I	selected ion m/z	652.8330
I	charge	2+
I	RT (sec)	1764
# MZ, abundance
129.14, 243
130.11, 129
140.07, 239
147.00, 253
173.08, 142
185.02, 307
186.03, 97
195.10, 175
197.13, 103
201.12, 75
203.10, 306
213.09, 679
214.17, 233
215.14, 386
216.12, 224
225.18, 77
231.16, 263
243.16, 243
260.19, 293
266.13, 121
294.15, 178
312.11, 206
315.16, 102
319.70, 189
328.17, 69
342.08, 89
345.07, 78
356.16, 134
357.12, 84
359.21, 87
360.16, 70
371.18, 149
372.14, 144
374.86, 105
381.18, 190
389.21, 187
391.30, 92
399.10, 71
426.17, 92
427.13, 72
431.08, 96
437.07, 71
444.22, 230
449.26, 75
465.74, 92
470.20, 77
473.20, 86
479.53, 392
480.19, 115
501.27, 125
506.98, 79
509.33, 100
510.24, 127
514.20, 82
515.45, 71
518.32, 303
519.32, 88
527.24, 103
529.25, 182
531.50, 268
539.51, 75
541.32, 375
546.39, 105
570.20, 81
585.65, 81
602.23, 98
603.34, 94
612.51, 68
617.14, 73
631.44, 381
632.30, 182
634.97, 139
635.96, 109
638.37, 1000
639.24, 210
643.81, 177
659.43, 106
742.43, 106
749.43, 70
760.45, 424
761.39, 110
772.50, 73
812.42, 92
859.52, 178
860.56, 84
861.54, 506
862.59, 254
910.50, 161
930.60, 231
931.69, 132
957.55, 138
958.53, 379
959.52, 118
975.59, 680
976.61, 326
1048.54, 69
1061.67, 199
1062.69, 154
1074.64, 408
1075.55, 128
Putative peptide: ETVNTEIEELK (confidence 0.99)
Chemical formula: C55H93N13O23
Calculated monoisotopic mass: 1303.6507 Da
Precursor mass error: +0.6 ppm
Intensity explained: 41%
Bonds covered: 8 of 10
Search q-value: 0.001
Protein: Protein GrpE (grpE, B8I306)
Peptide ends: one end was not made by the enzyme
Explained peaks:
129.14 → y1-H2O
203.10 → a2
213.09 → b2-H2O
231.16 → b2
260.19 → y2
312.11 → b3-H2O
389.21 → y3
426.17 → b4-H2O
444.22 → b4
501.27 → y4-NH3
518.32 → y4
519.32 → y4 M+1
527.24 → b5-H2O
631.44 → y5
632.30 → y5 M+1
643.81 → precursor-H2O++
742.43 → y6-H2O
760.45 → y6
761.39 → y6 M+1
861.54 → y7
862.59 → y7 M+1
957.55 → y8-H2O
958.53 → y8-NH3
959.52 → y8-NH3 M+1
975.59 → y8
976.61 → y8 M+1
1074.64 → y9
1075.55 → y9 M+1

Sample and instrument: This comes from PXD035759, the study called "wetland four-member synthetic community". Sample conditions: organism: Ruminiclostridium cellulolyticum + Desulfovibrio vulgaris + Methanospirillum hungatei + Methanosaeta concilii; strain: H10 + Hildenborough + JF-1 + GP6; material: cells (quad-culture cell pellet); medium: modified VM medium with 10 g/L cellulose. Digestion was done with trypsin. Which instrument and fragmentation? LTQ Orbitrap Elite and HCD. Fragment tolerance: 0.5 m/z.